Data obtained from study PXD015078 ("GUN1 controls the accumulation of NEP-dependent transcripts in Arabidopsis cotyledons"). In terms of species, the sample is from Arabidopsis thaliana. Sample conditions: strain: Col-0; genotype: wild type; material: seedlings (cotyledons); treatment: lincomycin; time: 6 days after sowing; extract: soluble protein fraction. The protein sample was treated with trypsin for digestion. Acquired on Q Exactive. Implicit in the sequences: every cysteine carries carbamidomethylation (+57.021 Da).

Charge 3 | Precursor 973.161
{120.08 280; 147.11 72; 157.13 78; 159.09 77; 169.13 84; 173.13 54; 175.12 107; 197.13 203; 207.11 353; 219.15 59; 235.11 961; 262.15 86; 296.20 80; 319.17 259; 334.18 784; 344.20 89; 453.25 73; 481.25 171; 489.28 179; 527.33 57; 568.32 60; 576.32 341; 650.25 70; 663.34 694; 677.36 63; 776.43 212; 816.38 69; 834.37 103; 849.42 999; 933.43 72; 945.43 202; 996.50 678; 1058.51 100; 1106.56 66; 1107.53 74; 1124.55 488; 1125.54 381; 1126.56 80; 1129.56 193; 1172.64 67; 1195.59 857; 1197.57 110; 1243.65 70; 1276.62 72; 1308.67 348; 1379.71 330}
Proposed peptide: SFVFPVVSGQTM(ox)ELAIAQFWSSGLGSR
Chance of being right: 0.99
Mods: oxidation on M12; Share of listed intensity explained: 81%; Cleavages seen: 17 of 26; Residues the ladder does not order: S1-F2, P5-V6, S8-L14, G23-L24
Peak annotations:
ion	m/z
imm F	120.08
imm W	159.09
int PV-CO	169.13
y(1)	175.12
int PV	197.13
a(2)	207.11
b(2)	235.11
y(2)	262.15
int PVV	296.20
y(3)	319.17
b(3)	334.18
int VFP	344.20
a(4)	453.25
b(4)	481.25
y(5)	489.28
y(6)	576.32
y(7)	663.34
b(6)	677.36
b(7)	776.43
y(8)	849.42
y(9)	996.50
y(10)-NH3	1107.53
y(10)	1124.55
y(11)	1195.59
y(12)	1308.67
y(13)	1379.71